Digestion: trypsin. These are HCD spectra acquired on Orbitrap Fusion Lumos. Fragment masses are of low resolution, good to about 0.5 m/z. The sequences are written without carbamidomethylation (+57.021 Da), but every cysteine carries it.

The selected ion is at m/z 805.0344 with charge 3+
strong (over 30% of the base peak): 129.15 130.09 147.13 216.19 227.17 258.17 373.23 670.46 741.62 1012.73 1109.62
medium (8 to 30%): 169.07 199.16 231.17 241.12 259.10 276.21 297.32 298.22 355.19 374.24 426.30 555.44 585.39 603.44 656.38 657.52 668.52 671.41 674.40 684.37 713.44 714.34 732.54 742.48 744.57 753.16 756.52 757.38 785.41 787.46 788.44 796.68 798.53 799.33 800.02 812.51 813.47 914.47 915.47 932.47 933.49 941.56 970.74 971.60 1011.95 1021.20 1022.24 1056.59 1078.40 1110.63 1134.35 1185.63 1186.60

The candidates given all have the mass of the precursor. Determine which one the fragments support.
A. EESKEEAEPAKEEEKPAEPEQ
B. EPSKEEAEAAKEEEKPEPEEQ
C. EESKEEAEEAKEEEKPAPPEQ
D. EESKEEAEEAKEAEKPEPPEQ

(A)
Match counts for b and y ions: 17 for A, 8 for B, 12 for C and 12 for D.

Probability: 0.99
Fragment assignments: 129.15 y1-H2O | 147.13 y1 | 231.17 a2 | 241.12 b2-H2O | 258.17 y2-H2O | 276.21 y2 | 355.19 y3-H2O | 373.23 y3 | 374.24 y3 iso1 | 603.44 b5 | 670.46 y6 | 671.41 y6 iso1 | 714.34 b6-H2O | 741.62 y13++ | 785.41 b7-H2O | 798.53 y7 | 914.47 b8-H2O | 915.47 b8-H2O iso1 | 932.47 b8 | 933.49 b8 iso1 | 970.74 y17++ | 1021.20 b18++ | 1056.59 y9 | 1078.40 y19++ | 1185.63 y10 | 1186.60 y10 iso1